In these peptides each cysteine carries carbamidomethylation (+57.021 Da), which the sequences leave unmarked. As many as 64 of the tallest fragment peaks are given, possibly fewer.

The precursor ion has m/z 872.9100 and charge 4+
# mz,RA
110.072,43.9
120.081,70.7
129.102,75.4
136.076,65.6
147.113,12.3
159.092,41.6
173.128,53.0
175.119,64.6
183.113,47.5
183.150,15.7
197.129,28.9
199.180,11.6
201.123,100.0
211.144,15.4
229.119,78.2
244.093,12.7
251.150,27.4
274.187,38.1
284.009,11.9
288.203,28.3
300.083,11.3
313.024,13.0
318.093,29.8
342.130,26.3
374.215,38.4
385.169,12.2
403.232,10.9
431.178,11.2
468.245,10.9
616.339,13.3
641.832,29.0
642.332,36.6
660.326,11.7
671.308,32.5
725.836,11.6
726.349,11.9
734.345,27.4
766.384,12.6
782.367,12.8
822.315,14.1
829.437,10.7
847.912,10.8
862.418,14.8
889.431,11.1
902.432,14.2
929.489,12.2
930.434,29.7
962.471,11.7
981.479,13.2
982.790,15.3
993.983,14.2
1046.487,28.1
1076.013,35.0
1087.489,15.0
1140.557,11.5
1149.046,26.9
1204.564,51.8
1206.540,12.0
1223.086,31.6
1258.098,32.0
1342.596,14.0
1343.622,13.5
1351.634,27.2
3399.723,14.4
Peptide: IDSDLGDAWAFFYKFELQHGTEEQQEEVR isolated at M+1
Match probability: 90%
Formula: C157H223N39O52
Share of listed intensity explained: 43%
Bonds covered: 11 of 28
Protein: Pre-mRNA-processing factor 6 (PRPF6, O94906)
Location: 870-898
Ions assigned: 110.07 -> immonium H, 120.08 -> immonium F, 136.08 -> immonium Y, 159.09 -> immonium W, 175.12 -> y1, 201.12 -> a2, 229.12 -> b2, 244.09 -> GDA internal, 274.19 -> y2, 300.08 -> DSD-H2O internal, 318.09 -> DSD internal, 403.23 -> y3, 431.18 -> b4, 660.33 -> y5, 671.31 -> y11²⁺, 993.98 -> y16²⁺, 1046.49 -> y8, 1149.05 -> y18²⁺, 1258.10 -> y20²⁺

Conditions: Source organism: Homo sapiens. The enzyme used for digestion was trypsin. Fragmentation technique: HCD.